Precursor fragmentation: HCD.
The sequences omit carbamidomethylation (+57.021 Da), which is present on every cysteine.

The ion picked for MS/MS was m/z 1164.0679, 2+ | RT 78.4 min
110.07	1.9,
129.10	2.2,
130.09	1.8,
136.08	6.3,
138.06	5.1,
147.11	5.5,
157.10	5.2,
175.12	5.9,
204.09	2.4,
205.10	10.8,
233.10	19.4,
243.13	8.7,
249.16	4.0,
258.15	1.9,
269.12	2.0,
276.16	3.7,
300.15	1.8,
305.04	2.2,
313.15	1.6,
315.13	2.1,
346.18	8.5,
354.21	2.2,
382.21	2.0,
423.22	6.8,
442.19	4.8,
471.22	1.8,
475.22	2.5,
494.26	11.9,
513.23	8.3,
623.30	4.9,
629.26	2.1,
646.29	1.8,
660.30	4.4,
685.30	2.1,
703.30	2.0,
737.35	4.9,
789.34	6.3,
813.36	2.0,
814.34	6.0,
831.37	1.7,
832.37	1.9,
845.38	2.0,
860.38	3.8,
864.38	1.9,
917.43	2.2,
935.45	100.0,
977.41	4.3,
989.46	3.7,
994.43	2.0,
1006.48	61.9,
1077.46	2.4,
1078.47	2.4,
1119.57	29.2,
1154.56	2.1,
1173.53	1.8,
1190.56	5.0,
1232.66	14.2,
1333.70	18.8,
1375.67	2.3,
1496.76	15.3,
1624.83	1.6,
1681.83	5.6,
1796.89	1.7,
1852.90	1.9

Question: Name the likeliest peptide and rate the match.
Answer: TMLEGNGQYTLLAPTNEAFEK (very strong)

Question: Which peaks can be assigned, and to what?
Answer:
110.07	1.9 [unknown],
129.10	2.2 [y1-18],
130.09	1.8 [y1-17],
136.08	6.3 [imm(Y)],
138.06	5.1 [unknown],
147.11	5.5 [y1],
157.10	5.2 [unknown],
175.12	5.9 [unknown],
204.09	2.4 [unknown],
205.10	10.8 [a2],
233.10	19.4 [b2],
243.13	8.7 [internal LE],
249.16	4.0 [unknown],
258.15	1.9 [y2-18],
269.12	2.0 [unknown],
276.16	3.7 [y2],
300.15	1.8 [internal LEG],
305.04	2.2 [unknown],
313.15	1.6 [internal PTN],
315.13	2.1 [internal NEA],
346.18	8.5 [b3],
354.21	2.2 [unknown],
382.21	2.0 [unknown],
423.22	6.8 [y3],
442.19	4.8 [internal PTNE],
471.22	1.8 [unknown],
475.22	2.5 [b4],
494.26	11.9 [y4],
513.23	8.3 [internal PTNEA],
623.30	4.9 [y5],
629.26	2.1 [b6-17],
646.29	1.8 [b6],
660.30	4.4 [internal PTNEAF],
685.30	2.1 [b7-18],
703.30	2.0 [b7],
737.35	4.9 [y6],
789.34	6.3 [unknown],
813.36	2.0 [b8-18],
814.34	6.0 [b8-17],
831.37	1.7 [b8],
832.37	1.9 [unknown],
845.38	2.0 [unknown],
860.38	3.8 [unknown],
864.38	1.9 [unknown],
917.43	2.2 [y8-18],
935.45	100.0 [y8],
977.41	4.3 [b9-17],
989.46	3.7 [y9-17],
994.43	2.0 [b9],
1006.48	61.9 [y9],
1077.46	2.4 [b10-18],
1078.47	2.4 [b10-18+i],
1119.57	29.2 [y10],
1154.56	2.1 [unknown],
1173.53	1.8 [unknown],
1190.56	5.0 [b11-18],
1232.66	14.2 [y11],
1333.70	18.8 [y12],
1375.67	2.3 [b13-17],
1496.76	15.3 [y13],
1624.83	1.6 [y14],
1681.83	5.6 [y15],
1796.89	1.7 [unknown],
1852.90	1.9 [y17]

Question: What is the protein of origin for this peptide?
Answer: Transforming growth factor-beta-induced protein ig-h3 (TGFBI, Q15582), residues 267 to 287.

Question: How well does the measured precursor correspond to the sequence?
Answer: The m/z should be 1164.0648 in theory, so the error is +2.6 ppm.